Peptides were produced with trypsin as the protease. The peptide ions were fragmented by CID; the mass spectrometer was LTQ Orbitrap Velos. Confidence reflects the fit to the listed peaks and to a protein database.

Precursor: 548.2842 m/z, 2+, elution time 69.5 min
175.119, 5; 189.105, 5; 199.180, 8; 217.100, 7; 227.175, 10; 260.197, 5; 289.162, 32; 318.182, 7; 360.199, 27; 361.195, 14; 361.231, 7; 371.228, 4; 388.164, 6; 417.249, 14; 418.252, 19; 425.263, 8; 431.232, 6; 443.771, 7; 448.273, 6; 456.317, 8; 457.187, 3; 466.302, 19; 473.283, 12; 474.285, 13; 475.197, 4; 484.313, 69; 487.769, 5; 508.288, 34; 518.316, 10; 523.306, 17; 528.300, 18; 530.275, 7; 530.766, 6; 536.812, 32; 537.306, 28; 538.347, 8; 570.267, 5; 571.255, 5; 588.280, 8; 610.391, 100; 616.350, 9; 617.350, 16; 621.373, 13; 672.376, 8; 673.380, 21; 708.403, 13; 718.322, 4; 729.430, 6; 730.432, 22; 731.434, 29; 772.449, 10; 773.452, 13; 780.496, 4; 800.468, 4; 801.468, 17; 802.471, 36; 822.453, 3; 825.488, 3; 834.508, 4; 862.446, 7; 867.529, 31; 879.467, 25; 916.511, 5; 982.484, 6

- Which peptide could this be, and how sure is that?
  {"ICGNSIFSVR": "99%"}

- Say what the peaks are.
  175.119 y1, 189.105 a2, 217.100 b2, 388.164 b4, 431.232 y8-18^2, 457.187 b5-18, 475.197 b5, 508.288 y4, 570.267 b6-18, 571.255 b6-17, 588.280 b6, 621.373 y5, 708.403 y6, 718.322 b7-17, 822.453 y7, 862.446 y8-17, 879.467 y8, 982.484 y9